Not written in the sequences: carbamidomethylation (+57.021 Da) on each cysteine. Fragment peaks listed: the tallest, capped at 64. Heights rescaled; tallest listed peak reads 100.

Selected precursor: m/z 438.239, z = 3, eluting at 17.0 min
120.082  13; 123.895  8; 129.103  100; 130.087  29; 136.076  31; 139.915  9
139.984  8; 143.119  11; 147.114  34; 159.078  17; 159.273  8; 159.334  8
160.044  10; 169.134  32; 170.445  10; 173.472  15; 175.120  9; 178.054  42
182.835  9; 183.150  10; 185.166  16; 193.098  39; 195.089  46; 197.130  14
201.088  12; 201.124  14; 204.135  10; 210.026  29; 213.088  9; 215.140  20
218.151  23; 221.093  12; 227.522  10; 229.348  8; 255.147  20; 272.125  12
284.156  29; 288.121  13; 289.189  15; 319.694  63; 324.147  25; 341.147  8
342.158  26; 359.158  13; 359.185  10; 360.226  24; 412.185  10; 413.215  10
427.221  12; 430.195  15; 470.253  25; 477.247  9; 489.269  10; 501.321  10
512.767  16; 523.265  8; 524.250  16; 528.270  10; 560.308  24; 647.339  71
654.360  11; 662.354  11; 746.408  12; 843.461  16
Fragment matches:
  147.114 y1
  218.151 y2
  289.189 y3
  360.226 y4
  489.269 y5
  560.308 y6
  647.339 y7
  746.408 y8
  843.461 y9
  195.089 b2
  342.158 b3
  470.253 b4
  284.156 b5 2+
  477.247 b9 2+
  512.767 b10 2+
  129.103 y1-H2O
  130.087 y1-NH3
  201.124 y2-NH3
  324.147 b3-H2O
  272.125 int AEA
  288.121 int SAE
  359.158 int SAEA
  120.082 immonium F
Candidate peptides:
- HGFKPVSAEAAAK - confident, 99%
Explained intensity: 49%
Bond coverage: 11 of 12
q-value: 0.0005
Protein's organism: Kuenenia stuttgartiensis
Measured neutral mass: 1311.695 Da

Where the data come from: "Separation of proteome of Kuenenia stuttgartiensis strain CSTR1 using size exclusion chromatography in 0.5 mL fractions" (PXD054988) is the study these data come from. Species sampled: Candidatus Kuenenia stuttgartensis. The protein sample was treated with trypsin for digestion. The mass spectrometer used was Orbitrap Fusion, with HCD as the fragmentation method.